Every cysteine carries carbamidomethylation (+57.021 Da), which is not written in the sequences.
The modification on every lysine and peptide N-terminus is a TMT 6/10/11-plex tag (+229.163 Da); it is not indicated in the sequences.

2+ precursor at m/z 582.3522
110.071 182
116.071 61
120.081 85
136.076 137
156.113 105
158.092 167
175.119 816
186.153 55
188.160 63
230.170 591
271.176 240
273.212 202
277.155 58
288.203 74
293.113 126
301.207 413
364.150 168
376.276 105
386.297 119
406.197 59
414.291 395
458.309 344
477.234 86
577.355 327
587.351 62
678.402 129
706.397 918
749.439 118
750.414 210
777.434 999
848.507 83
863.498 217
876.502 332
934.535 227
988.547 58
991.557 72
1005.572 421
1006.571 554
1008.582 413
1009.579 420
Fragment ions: Y immonium at 136.08, y1-NH3+ at 158.09, y1+ at 175.12, cleaved tag at 230.17, y2-NH3+ at 271.18, a1+ at 273.21, internal IY at 277.16, y2+ at 288.20, internal YE at 293.11, b1+ at 301.21, internal YEA at 364.15, a2+ at 386.30, internal IYE at 406.20, b2+ at 414.29, y4+ at 458.31, internal IYEA at 477.23, b3+ at 577.36, y5+ at 587.35, a4+ at 678.40, b4+ at 706.40, a5+ at 749.44, y6+ at 750.41, b5+ at 777.43, a6+ at 848.51, y7+ at 863.50, b6+ at 876.50
What it could be:
1. AIYEAVLR (0.99)
Mods: only the fixed ones
Elemental formula: C51[13C]4H91N12[15N]O14
Calculated mass: 1162.6913 Da
Mass error: -1.2 ppm
Matched intensity: 72%
Bonds covered: 7 of 7
Source protein: Xaa-Pro dipeptidase (Pepd, Q11136)
Position in protein: 304-311
Organism: Mus musculus

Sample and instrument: The origin of the sample is Mus musculus. Recorded for this sample: strain: C57BL/6J background; material: hippocampus; time: postnatal day 20; extract: total proteome (phospho-enrichment flow-through), high-pH reversed-phase fraction; tmt mix: 5 control and 5 Ndr1/2 double knockout hippocampi; fraction: high-pH fraction 4. The digesting enzyme was trypsin. MS/MS on Orbitrap Eclipse, fragmentation by HCD.